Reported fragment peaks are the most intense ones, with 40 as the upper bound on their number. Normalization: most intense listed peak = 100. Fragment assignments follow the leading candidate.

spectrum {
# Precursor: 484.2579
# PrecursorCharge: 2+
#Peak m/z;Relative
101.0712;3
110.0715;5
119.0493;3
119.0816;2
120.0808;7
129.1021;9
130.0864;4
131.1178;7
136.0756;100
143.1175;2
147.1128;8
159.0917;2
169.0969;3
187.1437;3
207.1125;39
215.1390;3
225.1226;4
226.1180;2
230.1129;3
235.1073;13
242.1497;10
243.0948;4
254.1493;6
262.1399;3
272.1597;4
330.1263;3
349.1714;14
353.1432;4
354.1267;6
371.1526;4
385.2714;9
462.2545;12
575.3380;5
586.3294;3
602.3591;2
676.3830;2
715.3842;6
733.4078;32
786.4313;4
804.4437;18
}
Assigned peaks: 129.1021 (y1-H2O), 130.0864 (y1-NH3), 136.0756 (Y immonium), 147.1128 (y1), 187.1437 (internal-TI-CO), 207.1125 (a2), 215.1390 (internal-TI), 230.1129 (internal-AGT), 235.1073 (b2), 254.1493 (internal-GTI-H2O), 262.1399 (y2), 272.1597 (internal-GTI), 349.1714 (y3), 462.2545 (y4), 575.3380 (y5), 676.3830 (y6), 733.4078 (y7), 786.4313 (y8-H2O), 804.4437 (y8)
Plausible peptides:
  YAGTILSDK	99%
Modifications: none; Calculated mass: 966.5022 Da; Precursor mass error: -1.0 ppm; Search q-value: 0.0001; Source protein: Nebulin isoform X1 (neb, A0AC58GGB3); Location: 353-361; Observed mass: 966.501 Da

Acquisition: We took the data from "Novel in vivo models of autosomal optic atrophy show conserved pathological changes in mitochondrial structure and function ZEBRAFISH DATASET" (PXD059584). The biological material was derived from Danio rerio. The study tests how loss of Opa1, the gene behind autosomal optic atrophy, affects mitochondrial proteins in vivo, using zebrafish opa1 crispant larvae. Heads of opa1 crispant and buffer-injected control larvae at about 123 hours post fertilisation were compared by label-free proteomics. Enzymatic digestion was performed using trypsin. Note that the instrument was Q Exactive. Where isotope peaks gave a fragment's charge, it was converted to its singly charged m/z.